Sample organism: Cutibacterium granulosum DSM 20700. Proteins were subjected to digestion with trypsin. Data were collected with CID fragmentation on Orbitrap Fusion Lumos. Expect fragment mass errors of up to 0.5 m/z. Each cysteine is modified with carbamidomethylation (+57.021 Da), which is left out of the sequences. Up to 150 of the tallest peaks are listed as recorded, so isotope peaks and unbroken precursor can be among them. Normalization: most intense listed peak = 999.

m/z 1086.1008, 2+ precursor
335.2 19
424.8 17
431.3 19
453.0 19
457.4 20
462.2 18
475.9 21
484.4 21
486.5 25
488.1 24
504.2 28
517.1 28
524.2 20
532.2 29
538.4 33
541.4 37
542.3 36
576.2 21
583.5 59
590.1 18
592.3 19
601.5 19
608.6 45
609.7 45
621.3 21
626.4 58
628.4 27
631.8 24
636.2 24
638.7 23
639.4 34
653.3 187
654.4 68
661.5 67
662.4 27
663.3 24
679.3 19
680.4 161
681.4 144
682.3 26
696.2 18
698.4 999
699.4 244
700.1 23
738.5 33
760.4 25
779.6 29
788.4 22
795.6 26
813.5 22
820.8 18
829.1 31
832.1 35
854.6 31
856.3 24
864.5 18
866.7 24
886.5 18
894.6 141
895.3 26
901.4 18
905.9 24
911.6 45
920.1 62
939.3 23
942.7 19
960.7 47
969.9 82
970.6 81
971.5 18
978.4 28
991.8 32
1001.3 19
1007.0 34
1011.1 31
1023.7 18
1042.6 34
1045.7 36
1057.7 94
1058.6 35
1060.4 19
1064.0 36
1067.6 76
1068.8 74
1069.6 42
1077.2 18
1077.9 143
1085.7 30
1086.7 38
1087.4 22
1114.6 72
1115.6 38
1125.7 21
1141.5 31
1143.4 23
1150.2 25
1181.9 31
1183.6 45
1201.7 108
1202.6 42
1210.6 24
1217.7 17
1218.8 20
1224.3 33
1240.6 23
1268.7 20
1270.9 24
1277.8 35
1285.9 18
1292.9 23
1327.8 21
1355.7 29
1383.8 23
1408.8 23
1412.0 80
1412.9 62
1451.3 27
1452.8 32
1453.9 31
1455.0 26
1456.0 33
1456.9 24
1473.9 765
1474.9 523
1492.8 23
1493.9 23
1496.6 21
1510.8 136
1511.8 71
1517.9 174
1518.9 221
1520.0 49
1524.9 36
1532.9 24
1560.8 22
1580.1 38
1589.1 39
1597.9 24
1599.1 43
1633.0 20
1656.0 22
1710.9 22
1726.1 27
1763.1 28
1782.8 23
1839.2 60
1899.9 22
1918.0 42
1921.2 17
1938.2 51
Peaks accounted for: 661.5 y6+, 760.4 y7+, 970.6 y9+, 1057.7 y10+, 1277.8 y12+, 1473.9 y14+, 1918.0 y18+, 484.4 b4+, 583.5 b5+, 698.4 b6+, 894.6 b8+, 1201.7 b11+, 1510.8 b14+, 1597.9 b15+, 1726.1 b16+, 1938.2 b18+, 969.9 b18++, 680.4 b6-H2O+, 1183.6 b11-H2O+, 1492.8 b14-H2O+, 1383.8 a13+, 1077.9 precursor-NH3++, 662.4 y6+ iso1, 699.4 b6+ iso1, 971.5 y9+ iso1, 1058.6 y10+ iso1, 1202.6 b11+ iso1, 1474.9 y14+ iso1, 1511.8 b14+ iso1
Top candidate: RPVMVDPVYGSPLVSQLVSK - high, 99%
Elemental formula: C98H163N25O28S; Error: +2.3 ppm; Bonds covered: 12 of 19; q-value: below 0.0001; Taxon: Cutibacterium granulosum; Neutral mass: 2170.187 Da; Stretches of unproven order: R1-P2, V3-M4, P7-V8, Y9-G10, P12-L13, L17-V18, S19-K20